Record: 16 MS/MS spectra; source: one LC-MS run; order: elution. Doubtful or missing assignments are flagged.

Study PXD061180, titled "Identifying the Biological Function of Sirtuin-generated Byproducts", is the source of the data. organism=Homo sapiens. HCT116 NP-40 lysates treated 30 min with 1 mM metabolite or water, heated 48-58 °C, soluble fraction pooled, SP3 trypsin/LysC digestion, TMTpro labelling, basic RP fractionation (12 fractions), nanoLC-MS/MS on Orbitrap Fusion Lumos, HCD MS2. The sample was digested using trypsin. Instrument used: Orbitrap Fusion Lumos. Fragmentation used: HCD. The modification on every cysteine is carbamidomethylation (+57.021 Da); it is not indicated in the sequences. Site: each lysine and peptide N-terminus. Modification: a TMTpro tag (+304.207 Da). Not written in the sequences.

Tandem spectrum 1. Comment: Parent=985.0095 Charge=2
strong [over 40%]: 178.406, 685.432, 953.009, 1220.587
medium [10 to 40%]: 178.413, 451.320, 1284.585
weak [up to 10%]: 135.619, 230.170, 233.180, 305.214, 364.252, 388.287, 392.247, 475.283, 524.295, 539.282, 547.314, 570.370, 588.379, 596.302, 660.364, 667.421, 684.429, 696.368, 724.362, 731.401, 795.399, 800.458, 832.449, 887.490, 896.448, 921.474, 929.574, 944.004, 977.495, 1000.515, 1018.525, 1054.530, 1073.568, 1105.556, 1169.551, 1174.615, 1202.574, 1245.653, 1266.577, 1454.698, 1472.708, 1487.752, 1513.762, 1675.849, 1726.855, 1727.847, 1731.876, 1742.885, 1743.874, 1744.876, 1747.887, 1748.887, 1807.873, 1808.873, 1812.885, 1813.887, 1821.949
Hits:
* SM(ox)GQATWSDPHK: 0.99
Chemical formula: C73[13C]14H135N19[15N]4O26S
Precursor error: +1.2 ppm
Peaks accounted for: 305.214 -> cleaved tag | 364.252 -> a1 | 392.247 -> b1 | 451.320 -> y1 | 475.283 -> b2-CH4SO | 539.282 -> b2 | 570.370 -> y2-H2O | 588.379 -> y2 | 596.302 -> b3 | 660.364 -> b4-CH4SO | 667.421 -> y3-H2O | 685.432 -> y3 | 696.368 -> a4 | 724.362 -> b4 | 731.401 -> b5-CH4SO | 795.399 -> b5 | 800.458 -> y4 | 832.449 -> b6-CH4SO | 887.490 -> y5 | 896.448 -> b6 | 953.009 -> prec-CH4SO^2 | 1018.525 -> b7-CH4SO | 1073.568 -> y6 | 1105.556 -> b8-CH4SO | 1169.551 -> b8 | 1174.615 -> y7 | 1220.587 -> b9-CH4SO | 1245.653 -> y8 | 1266.577 -> b9-H2O | 1284.585 -> b9 | 1454.698 -> b11-CH4SO | 1513.762 -> y11-CH4SO

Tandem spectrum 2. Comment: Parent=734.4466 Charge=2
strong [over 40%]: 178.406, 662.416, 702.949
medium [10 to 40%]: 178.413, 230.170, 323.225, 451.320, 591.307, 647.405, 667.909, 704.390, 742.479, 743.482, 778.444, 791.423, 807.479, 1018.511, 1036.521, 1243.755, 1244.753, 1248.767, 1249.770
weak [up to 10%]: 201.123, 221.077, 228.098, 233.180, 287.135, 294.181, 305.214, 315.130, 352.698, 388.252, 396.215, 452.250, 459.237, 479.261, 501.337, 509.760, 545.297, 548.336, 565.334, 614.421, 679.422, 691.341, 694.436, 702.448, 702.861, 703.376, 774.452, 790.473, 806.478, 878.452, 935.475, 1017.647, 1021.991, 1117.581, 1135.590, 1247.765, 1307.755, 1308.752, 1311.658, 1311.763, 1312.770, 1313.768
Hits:
* M(ox)LLQPNK: 0.70
Peaks accounted for: 305.214 -> cleaved tag | 451.320 -> y1 | 452.250 -> b1 | 501.337 -> b2-CH4SO | 548.336 -> y2-NH3 | 565.334 -> b2 | 614.421 -> b3-CH4SO | 662.416 -> y3 | 702.448 -> prec-CH4SO^2 | 742.479 -> b4-CH4SO | 790.473 -> y4 | 806.478 -> b4

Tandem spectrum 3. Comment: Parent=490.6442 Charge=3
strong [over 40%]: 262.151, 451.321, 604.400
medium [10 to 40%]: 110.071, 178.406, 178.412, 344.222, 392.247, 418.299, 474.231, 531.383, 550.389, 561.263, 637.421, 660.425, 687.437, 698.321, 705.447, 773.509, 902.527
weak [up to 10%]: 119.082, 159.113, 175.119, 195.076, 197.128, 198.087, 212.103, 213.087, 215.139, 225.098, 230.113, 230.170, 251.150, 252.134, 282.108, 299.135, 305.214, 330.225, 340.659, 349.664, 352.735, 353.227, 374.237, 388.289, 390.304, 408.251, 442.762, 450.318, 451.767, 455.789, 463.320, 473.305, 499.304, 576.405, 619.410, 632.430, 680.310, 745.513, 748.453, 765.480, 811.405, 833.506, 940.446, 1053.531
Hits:
* SVLTQSVK: 0.99
Chemical formula: C53[13C]14H118N12[15N]4O19
Precursor error: -0.2 ppm
Peaks accounted for: 197.128 -> int. LT-H2O | 212.103 -> int. TQ-H2O | 215.139 -> int. LT | 230.113 -> int. TQ | 305.214 -> cleaved tag | 374.237 -> y4-H2O^2 | 392.247 -> b1 | 451.321 -> y1 | 463.320 -> a2 | 473.305 -> b2-H2O | 550.389 -> y2 | 576.405 -> a3 | 604.400 -> b3 | 619.410 -> y3-H2O | 637.421 -> y3 | 687.437 -> b4-H2O | 705.447 -> b4 | 748.453 -> y4-NH3 | 765.480 -> y4 | 833.506 -> b5 | 902.527 -> b6-H2O

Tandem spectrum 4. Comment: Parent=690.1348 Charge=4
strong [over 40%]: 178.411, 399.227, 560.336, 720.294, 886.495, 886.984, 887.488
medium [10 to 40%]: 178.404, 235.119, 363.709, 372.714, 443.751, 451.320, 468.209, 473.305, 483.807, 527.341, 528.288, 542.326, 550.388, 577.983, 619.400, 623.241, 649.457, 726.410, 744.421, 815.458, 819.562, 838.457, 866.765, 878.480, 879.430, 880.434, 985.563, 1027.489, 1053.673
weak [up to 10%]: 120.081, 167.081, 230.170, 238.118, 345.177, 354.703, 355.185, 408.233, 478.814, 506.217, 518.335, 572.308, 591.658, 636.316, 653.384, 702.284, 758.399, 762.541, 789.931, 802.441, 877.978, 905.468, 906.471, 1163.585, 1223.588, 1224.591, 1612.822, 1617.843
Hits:
* PASPSAAVPPGTDHDPHGLVVK: 0.99
Chemical formula: C111[13C]14H199N29[15N]4O36
Precursor error: -0.2 ppm
Peaks accounted for: 235.119 -> int. PH | 451.320 -> y1 | 468.209 -> int. PPGTD | 473.305 -> b2 | 478.814 -> y6^2 | 527.341 -> y7^2 | 542.326 -> b3-H2O | 550.388 -> y2 | 560.336 -> b3 | 591.658 -> y14^3 | 623.241 -> int. PGTDHD | 649.457 -> y3 | 653.384 -> y9^2 | 726.410 -> b5-H2O | 744.421 -> b5 | 762.541 -> y4 | 789.931 -> y12^2 | 815.458 -> b6 | 819.562 -> y5 | 838.457 -> y13^2 | 877.978 -> y14-H2O^2 | 878.480 -> y14-H2O^2 iso1 | 886.495 -> b7 | 886.984 -> y14^2 | 887.488 -> y14^2 iso1 | 985.563 -> b8 | 1053.673 -> y7

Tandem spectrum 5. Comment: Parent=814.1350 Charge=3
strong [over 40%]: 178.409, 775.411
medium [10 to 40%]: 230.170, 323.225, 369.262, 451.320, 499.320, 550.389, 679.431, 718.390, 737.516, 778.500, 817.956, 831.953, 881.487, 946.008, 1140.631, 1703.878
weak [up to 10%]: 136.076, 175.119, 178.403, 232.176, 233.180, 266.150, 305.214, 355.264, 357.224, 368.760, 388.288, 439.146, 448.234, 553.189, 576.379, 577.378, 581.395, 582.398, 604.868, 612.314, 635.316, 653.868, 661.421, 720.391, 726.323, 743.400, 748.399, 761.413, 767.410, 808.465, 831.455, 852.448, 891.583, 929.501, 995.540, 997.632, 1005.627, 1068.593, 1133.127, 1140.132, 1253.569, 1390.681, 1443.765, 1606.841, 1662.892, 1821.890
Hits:
* KPYPDD(-h2o)ENLVEVK: 0.45
* KPYPD(-h2o)DENLVEVK: 0.40
Too few site-determining ions to place the modification firmly.
Peaks accounted for, assuming the first: 136.076 -> imm(Y) | 305.214 -> cleaved tag | 369.262 -> b1^2 | 439.146 -> int. PDD(-h2o)E | 451.320 -> y1 | 499.320 -> b3^2 | 550.389 -> y2 | 553.189 -> int. PDD(-h2o)EN | 653.868 -> b6^2 | 661.421 -> y3-H2O | 679.431 -> y3 | 718.390 -> b7^2 | 737.516 -> b1 | 775.411 -> b8^2 | 778.500 -> y4 | 808.465 -> prec-NH3^3 | 831.953 -> b9^2 | 852.448 -> y12^2 | 881.487 -> b10^2 | 891.583 -> y5 | 946.008 -> b11^2 | 995.540 -> b12^2 | 997.632 -> b3 | 1005.627 -> y6 | 1443.765 -> y10 | 1606.841 -> y11 | 1662.892 -> b9 | 1703.878 -> y12

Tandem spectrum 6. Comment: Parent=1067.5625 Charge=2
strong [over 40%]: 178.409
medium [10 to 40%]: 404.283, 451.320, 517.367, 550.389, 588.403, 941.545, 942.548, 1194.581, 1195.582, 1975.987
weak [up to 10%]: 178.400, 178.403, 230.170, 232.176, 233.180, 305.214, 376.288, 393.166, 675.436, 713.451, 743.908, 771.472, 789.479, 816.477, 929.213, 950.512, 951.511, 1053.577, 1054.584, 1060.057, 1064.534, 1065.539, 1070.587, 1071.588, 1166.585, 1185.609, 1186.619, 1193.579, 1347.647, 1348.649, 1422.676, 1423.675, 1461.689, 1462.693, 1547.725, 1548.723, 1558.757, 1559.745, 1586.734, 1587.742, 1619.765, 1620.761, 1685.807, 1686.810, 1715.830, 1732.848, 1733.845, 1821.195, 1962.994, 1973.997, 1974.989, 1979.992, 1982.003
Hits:
* VLASNCDEPMYVK: 0.99
Chemical formula: C81[13C]14H154N18[15N]4O28S2
Precursor error: +0.4 ppm
Peaks accounted for: 305.214 -> cleaved tag | 376.288 -> a1 | 404.283 -> b1 | 451.320 -> y1 | 517.367 -> b2 | 550.389 -> y2 | 588.403 -> b3 | 675.436 -> b4 | 713.451 -> y3 | 771.472 -> b5-H2O | 789.479 -> b5 | 941.545 -> y5 | 1064.534 -> b7 | 1065.539 -> b7 iso1 | 1070.587 -> y6 | 1185.609 -> y7 | 1186.619 -> y7 iso1 | 1193.579 -> b8

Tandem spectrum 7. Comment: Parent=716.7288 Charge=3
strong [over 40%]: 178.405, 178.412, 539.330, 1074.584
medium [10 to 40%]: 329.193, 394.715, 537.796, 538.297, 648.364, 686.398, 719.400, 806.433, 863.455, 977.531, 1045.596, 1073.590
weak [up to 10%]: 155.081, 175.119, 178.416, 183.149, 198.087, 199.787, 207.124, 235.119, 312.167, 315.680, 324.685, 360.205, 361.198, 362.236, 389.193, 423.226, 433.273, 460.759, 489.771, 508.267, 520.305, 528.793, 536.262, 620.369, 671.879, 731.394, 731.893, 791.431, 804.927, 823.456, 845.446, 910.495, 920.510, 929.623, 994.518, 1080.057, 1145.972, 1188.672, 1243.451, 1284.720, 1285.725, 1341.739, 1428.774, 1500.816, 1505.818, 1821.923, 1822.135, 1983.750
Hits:
* GASQASGPLPGPHFPLPGR picked at isotope +1: 0.99
Chemical formula: C91[13C]7H152N26[15N]2O26
Peaks accounted for: 155.081 -> int. GP | 175.119 -> y1 | 207.124 -> int. PH-CO | 235.119 -> int. PH | 312.167 -> y3-NH3 | 329.193 -> y3 | 362.236 -> b1 | 389.193 -> int. PGPH | 433.273 -> b2 | 460.759 -> y8^2 | 520.305 -> b3 | 536.262 -> int. PGPHF | 537.796 -> y10^2 | 538.297 -> y10^2 iso1 | 539.330 -> y5 | 620.369 -> a4 | 648.364 -> b4 | 686.398 -> y6 | 719.400 -> b5 | 731.394 -> b13^2 | 731.893 -> b13^2 iso1 | 804.927 -> b14^2 | 806.433 -> b6 | 823.456 -> y7 | 845.446 -> b7-H2O | 863.455 -> b7 | 920.510 -> y8 | 977.531 -> y9 | 1045.596 -> a9 | 1073.590 -> b9 | 1074.584 -> y10 | 1284.720 -> y12 | 1285.725 -> y12 iso1 | 1341.739 -> y13 | 1428.774 -> y14

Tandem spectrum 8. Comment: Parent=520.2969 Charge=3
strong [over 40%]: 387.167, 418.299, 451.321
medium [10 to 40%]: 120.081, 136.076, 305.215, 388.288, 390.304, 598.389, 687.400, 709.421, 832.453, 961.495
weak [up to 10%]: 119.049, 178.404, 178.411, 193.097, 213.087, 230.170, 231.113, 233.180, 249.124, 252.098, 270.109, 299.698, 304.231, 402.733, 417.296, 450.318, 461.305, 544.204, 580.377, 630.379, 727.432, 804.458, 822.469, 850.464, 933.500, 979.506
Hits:
* LPDGYE(-h2o)FK: 0.70
Peaks accounted for: 120.081 -> imm(F) | 136.076 -> imm(Y) | 213.087 -> int. PD | 270.109 -> int. PDG | 299.698 -> y2^2 | 305.215 -> cleaved tag | 390.304 -> a1 | 418.299 -> b1 | 451.321 -> y1 | 544.204 -> int. PDGYE(-h2o) | 580.377 -> y2-H2O | 598.389 -> y2 | 630.379 -> b3 | 687.400 -> b4 | 709.421 -> y3 | 822.469 -> a5 | 832.453 -> b5-H2O | 850.464 -> b5 | 933.500 -> a6 | 961.495 -> b6

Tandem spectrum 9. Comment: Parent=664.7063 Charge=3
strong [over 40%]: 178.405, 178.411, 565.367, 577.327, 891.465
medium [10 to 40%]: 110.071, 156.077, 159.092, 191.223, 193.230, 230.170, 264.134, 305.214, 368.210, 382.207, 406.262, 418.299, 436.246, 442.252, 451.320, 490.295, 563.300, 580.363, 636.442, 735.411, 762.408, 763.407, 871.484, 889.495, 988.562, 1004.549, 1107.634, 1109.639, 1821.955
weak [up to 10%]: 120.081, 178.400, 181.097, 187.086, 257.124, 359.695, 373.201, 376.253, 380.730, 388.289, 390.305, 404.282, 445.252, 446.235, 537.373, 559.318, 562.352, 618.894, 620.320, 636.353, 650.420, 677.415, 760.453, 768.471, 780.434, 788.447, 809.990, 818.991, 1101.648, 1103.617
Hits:
* ANSWQLVET(-h2o)PEK: 0.85
Chemical formula: C78[13C]14H144N18[15N]4O26
Precursor error: -0.1 ppm
Peaks accounted for: 159.092 -> imm(W) | 181.097 -> int. T(-h2o)P | 305.214 -> cleaved tag | 376.253 -> b1 | 380.730 -> y4^2 | 436.246 -> y5-H2O^2 | 445.252 -> y5^2 | 451.320 -> y1 | 490.295 -> b2 | 559.318 -> b3-H2O | 562.352 -> y2-H2O | 577.327 -> b3 | 580.363 -> y2 | 677.415 -> y3 | 735.411 -> a4 | 760.453 -> y4 | 763.407 -> b4 | 871.484 -> y5-H2O | 889.495 -> y5 | 891.465 -> b5 | 988.562 -> y6 | 1004.549 -> b6 | 1101.648 -> y7 | 1103.617 -> b7

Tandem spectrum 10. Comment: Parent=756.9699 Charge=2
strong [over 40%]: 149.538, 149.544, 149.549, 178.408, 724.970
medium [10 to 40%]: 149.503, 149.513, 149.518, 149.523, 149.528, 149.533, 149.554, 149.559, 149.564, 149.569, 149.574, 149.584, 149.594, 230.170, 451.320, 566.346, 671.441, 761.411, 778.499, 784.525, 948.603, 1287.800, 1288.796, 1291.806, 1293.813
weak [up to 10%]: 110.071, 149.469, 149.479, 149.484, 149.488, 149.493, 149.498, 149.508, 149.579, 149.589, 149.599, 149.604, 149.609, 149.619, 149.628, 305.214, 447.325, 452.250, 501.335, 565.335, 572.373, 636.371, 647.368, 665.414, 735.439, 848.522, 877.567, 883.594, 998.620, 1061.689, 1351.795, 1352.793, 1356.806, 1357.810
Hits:
* M(ox)IAVLVDK: 0.90
Chemical formula: C56[13C]14H123N11[15N]4O18S
Precursor error: +0.7 ppm
Peaks accounted for: 305.214 -> cleaved tag | 451.320 -> y1 | 452.250 -> b1 | 501.335 -> b2-CH4SO | 565.335 -> b2 | 566.346 -> y2 | 572.373 -> b3-CH4SO | 636.371 -> b3 | 665.414 -> y3 | 671.441 -> b4-CH4SO | 724.970 -> prec-CH4SO^2 | 735.439 -> b4 | 778.499 -> y4 | 784.525 -> b5-CH4SO | 848.522 -> b5 | 877.567 -> y5 | 883.594 -> b6-CH4SO | 948.603 -> y6 | 998.620 -> b7-CH4SO | 1061.689 -> y7

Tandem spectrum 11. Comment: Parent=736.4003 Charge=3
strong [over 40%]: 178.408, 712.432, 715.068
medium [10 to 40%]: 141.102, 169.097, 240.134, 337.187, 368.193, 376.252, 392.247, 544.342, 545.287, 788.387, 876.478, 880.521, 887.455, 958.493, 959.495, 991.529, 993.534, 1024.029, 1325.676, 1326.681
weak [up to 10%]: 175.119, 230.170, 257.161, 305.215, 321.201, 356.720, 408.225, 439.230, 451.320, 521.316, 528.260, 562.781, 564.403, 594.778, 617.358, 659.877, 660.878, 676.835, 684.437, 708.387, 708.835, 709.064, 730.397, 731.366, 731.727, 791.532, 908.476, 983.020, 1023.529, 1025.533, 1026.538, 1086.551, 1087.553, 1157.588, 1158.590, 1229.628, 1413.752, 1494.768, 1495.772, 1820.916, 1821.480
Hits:
* SPQISM(ox)SDIDLNLK + a sodium ion in place of a proton (+21.982 Da) (site open): 0.40
Peaks accounted for: 305.215 -> cleaved tag | 392.247 -> b1 | 451.320 -> y1 | 564.403 -> y2 | 617.358 -> b3 | 712.432 -> b4-H2O | 715.068 -> prec-CH4SO^3 | 730.397 -> prec-H2O^3 | 791.532 -> y4 | 876.478 -> y13-CH4SO^2 | 908.476 -> y13^2 | 1413.752 -> y10-CH4SO

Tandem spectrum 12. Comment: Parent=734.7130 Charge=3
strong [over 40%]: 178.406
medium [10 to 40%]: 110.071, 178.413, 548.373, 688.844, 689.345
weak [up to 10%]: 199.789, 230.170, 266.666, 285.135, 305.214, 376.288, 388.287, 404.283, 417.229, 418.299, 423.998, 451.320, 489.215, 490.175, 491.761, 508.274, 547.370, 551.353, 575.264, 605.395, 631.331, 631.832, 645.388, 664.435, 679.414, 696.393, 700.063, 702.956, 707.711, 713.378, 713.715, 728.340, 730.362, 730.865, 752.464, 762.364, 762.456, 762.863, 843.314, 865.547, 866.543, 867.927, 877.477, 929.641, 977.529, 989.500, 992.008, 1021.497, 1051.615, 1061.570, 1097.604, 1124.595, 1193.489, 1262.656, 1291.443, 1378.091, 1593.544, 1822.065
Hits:
* VFIT(-h2o)DDFHDM(ox)MPK: 0.55
* VFITD(-h2o)DFHDM(ox)MPK: 0.20
* VFITDD(-h2o)FHDM(ox)MPK: 0.20
Too few site-determining ions to place the modification firmly.
Peaks accounted for, assuming the first: 110.071 -> imm(H) | 305.214 -> cleaved tag | 376.288 -> a1 | 404.283 -> b1 | 451.320 -> y1 | 548.373 -> y2 | 551.353 -> b2 | 631.331 -> b8^2 | 631.832 -> b8^2 iso1 | 664.435 -> b3 | 679.414 -> y3 | 688.844 -> b9^2 | 689.345 -> b9^2 iso1 | 713.378 -> prec-CH4SO^3 | 728.340 -> y9^2 | 762.364 -> b10^2 | 877.477 -> y5-CH4SO | 977.529 -> b6 | 1124.595 -> b7

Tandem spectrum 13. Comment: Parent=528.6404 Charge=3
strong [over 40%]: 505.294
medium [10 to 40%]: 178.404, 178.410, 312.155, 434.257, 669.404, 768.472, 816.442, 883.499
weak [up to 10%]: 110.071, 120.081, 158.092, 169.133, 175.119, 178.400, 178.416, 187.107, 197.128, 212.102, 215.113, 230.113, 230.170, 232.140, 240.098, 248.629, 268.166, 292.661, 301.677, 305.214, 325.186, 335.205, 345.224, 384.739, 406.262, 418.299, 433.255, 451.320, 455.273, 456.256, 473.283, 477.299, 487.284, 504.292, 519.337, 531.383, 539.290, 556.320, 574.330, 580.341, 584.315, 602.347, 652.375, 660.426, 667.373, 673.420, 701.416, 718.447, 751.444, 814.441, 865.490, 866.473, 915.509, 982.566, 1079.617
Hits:
* EAPVDVLT(-h2o)QIGR: 0.90
Chemical formula: C64[13C]7H119N17[15N]2O21
Precursor error: -0.6 ppm
Peaks accounted for: 158.092 -> y1-NH3 | 169.133 -> int. PV-CO | 175.119 -> y1 | 197.128 -> int. PV | 212.102 -> int. T(-h2o)Q | 215.113 -> y2-NH3 | 232.140 -> y2 | 268.166 -> int. APV | 305.214 -> cleaved tag | 312.155 -> int. PVD | 325.186 -> int. LT(-h2o)Q | 335.205 -> y6^2 | 345.224 -> y3 | 384.739 -> y7^2 | 406.262 -> a1 | 434.257 -> b1 | 455.273 -> y4-H2O | 456.256 -> y4-NH3 | 473.283 -> y4 | 477.299 -> a2 | 487.284 -> b2-H2O | 505.294 -> b2 | 539.290 -> y5-NH3 | 556.320 -> y5 | 602.347 -> b3 | 652.375 -> y6-NH3 | 669.404 -> y6 | 673.420 -> a4 | 701.416 -> b4 | 751.444 -> y7-NH3 | 768.472 -> y7 | 816.442 -> b5 | 865.490 -> y8-H2O | 866.473 -> y8-NH3 | 883.499 -> y8 | 915.509 -> b6 | 982.566 -> y9 | 1079.617 -> y10

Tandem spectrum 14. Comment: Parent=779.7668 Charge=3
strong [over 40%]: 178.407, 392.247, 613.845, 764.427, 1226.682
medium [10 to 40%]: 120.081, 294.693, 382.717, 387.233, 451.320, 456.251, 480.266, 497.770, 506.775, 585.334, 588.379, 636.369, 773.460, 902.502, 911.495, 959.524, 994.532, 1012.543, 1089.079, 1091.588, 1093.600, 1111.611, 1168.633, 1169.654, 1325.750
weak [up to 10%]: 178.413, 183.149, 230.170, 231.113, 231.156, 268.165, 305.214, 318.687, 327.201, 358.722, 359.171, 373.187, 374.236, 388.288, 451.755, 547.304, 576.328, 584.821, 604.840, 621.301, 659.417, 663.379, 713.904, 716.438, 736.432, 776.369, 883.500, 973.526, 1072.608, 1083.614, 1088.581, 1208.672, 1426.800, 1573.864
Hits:
* SPFQFTVGPLGEGGAHK: 0.99
Chemical formula: C95[13C]14H167N23[15N]4O29
Precursor error: +0.5 ppm
Peaks accounted for: 120.081 -> imm(F) | 268.165 -> int. GPL | 294.693 -> y2^2 | 305.214 -> cleaved tag | 358.722 -> y4^2 | 373.187 -> int. PFQ | 387.233 -> y5^2 | 392.247 -> b1 | 451.320 -> y1 | 451.755 -> y6^2 | 480.266 -> y7^2 | 576.328 -> y9-H2O^2 | 585.334 -> y9^2 | 588.379 -> y2 | 604.840 -> y10-H2O^2 | 613.845 -> y10^2 | 621.301 -> int. PFQFT | 636.369 -> b3 | 659.417 -> y3 | 663.379 -> y11^2 | 713.904 -> y12^2 | 716.438 -> y4 | 736.432 -> a4 | 764.427 -> b4 | 773.460 -> y5 | 883.500 -> a5 | 902.502 -> y6 | 911.495 -> b5 | 959.524 -> y7 | 973.526 -> y16^2 | 994.532 -> b6-H2O | 1012.543 -> b6 | 1072.608 -> y8 | 1083.614 -> a7 | 1093.600 -> b7-H2O | 1111.611 -> b7 | 1168.633 -> b8 | 1169.654 -> y9 | 1208.672 -> y10-H2O | 1226.682 -> y10 | 1325.750 -> y11 | 1426.800 -> y12 | 1573.864 -> y13

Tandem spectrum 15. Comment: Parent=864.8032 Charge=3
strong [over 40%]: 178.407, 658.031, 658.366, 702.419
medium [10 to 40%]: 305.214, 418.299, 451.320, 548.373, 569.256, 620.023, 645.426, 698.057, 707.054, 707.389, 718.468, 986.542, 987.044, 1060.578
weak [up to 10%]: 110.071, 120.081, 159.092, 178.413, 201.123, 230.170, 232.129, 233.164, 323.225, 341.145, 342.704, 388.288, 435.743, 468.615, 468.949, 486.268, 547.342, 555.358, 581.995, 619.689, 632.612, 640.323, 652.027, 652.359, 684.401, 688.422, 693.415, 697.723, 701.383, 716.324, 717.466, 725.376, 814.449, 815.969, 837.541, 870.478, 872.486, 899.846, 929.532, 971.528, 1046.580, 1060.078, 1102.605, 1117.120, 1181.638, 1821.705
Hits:
* LHEWTKPENLDFIEVN: 0.99
Chemical formula: C107[13C]14H184N24[15N]4O34
Precursor error: -0.1 ppm
Peaks accounted for: 110.071 -> imm(H) | 120.081 -> imm(F) | 159.092 -> imm(W) | 232.129 -> y2 | 305.214 -> cleaved tag | 341.145 -> int. PEN | 342.704 -> b3^2 | 418.299 -> b1 | 435.743 -> b4^2 | 486.268 -> b5^2 | 555.358 -> b2 | 569.256 -> int. PENLD | 684.401 -> b3 | 693.415 -> b6-H2O^2 | 702.419 -> b6^2 | 716.324 -> int. PENLDF | 870.478 -> b4 | 872.486 -> b9^2 | 971.528 -> b5 | 986.542 -> b11^2 | 987.044 -> b11^2 iso1 | 1060.078 -> b12^2

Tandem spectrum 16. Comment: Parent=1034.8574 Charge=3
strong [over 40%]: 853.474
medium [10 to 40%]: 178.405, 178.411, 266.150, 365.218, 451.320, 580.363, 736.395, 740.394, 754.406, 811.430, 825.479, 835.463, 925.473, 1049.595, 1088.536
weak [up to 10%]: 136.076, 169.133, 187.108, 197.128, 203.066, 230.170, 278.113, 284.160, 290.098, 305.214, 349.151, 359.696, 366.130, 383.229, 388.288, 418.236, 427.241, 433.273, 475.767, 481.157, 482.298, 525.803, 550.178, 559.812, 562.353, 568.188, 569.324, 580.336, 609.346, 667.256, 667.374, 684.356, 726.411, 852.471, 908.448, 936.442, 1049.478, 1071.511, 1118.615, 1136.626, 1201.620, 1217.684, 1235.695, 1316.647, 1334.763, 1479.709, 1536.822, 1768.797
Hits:
* QFSSVPVSVVSDSYDIYNACEK: 0.99
Chemical formula: C125[13C]14H214N28[15N]4O45S
Precursor error: -0.3 ppm
Peaks accounted for: 136.076 -> imm(Y) | 169.133 -> int. VP-CO | 187.108 -> int. SV | 197.128 -> int. VP | 203.066 -> int. SD | 266.150 -> int. SVP-H2O | 278.113 -> int. YN | 284.160 -> int. SVP | 290.098 -> int. SDS | 305.214 -> cleaved tag | 349.151 -> int. YNA | 366.130 -> int. DSY | 383.229 -> int. SVPV | 433.273 -> b1 | 451.320 -> y1 | 481.157 -> int. DSYD | 482.298 -> int. PVSVV | 562.353 -> y2-H2O | 580.336 -> b2 | 580.363 -> y2 | 667.374 -> b3 | 726.411 -> a4 | 736.395 -> b4-H2O | 740.394 -> y3 | 754.406 -> b4 | 811.430 -> y4 | 825.479 -> a5 | 835.463 -> b5-H2O | 853.474 -> b5 | 908.448 -> y5-NH3 | 925.473 -> y5 | 1049.595 -> b7 | 1071.511 -> y6-NH3 | 1088.536 -> y6 | 1118.615 -> b8-H2O | 1136.626 -> b8 | 1201.620 -> y7 | 1217.684 -> b9-H2O | 1235.695 -> b9 | 1316.647 -> y8 | 1334.763 -> b10 | 1479.709 -> y9 | 1536.822 -> b12 | 1768.797 -> y12